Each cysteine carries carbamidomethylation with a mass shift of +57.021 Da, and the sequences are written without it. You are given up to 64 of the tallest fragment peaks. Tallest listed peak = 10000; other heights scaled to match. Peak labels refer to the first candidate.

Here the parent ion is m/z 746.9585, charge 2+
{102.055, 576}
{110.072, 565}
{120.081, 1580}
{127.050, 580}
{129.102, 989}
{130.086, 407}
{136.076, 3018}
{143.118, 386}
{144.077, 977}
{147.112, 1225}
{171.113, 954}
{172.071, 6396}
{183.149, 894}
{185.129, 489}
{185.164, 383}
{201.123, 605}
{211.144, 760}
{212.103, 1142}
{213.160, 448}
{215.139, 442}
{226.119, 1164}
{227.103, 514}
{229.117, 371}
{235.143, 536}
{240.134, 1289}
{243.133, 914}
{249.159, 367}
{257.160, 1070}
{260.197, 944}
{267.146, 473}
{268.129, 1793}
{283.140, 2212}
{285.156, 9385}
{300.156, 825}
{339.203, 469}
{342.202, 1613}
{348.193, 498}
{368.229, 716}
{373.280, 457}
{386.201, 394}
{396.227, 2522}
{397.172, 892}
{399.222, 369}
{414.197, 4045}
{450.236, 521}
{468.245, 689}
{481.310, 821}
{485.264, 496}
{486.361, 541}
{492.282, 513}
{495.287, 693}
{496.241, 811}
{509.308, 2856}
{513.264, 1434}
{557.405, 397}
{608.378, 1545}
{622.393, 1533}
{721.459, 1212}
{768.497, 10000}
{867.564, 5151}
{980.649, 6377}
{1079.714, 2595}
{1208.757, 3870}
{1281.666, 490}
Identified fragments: {"147.112": "y1", "260.197": "y2", "373.280": "y3", "486.361": "y4", "557.405": "y5", "768.497": "y7", "867.564": "y8", "980.649": "y9", "1079.714": "y10", "1208.757": "y11", "172.071": "b2", "285.156": "b3", "414.197": "b4", "513.264": "b5", "129.102": "y1-H2O", "130.086": "y1-NH3", "267.146": "b3-H2O", "268.129": "b3-NH3", "397.172": "b4-NH3", "496.241": "b5-NH3", "144.077": "a2", "257.160": "a3", "386.201": "a4", "143.118": "int(GL-CO)", "171.113": "int(GL)", "185.129": "int(AL)", "185.164": "int(VI-CO)", "201.123": "int(EV-CO)", "212.103": "int(PN)", "213.160": "int(VI)", "215.139": "int(LE-CO)", "229.117": "int(EV)", "243.133": "int(LE)", "283.140": "int(PNA)", "300.156": "int(GLE)", "342.202": "int(LEV)", "399.222": "int(GLEV)", "509.308": "int(PNALI)", "622.393": "int(PNALII)", "102.055": "imm. E"}
Peptide: NGLEVIVPNALIIK - secure
PTMs: none
Protein: Titin isoform X1 (ttn.1, A0AC58GHJ4)
Location: 7676-7689
Measured neutral mass: 1491.902 Da
Order taken from the database: N1-G2, P8-N9

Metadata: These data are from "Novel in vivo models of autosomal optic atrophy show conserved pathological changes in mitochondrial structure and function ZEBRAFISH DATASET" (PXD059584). Sample species: Danio rerio. Recorded for this sample: material: larval heads. Peptides were generated by digestion with trypsin. Measured on Q Exactive. Peaks come from MaxQuant's processed lists, in which most multiply charged fragments are given as 1+.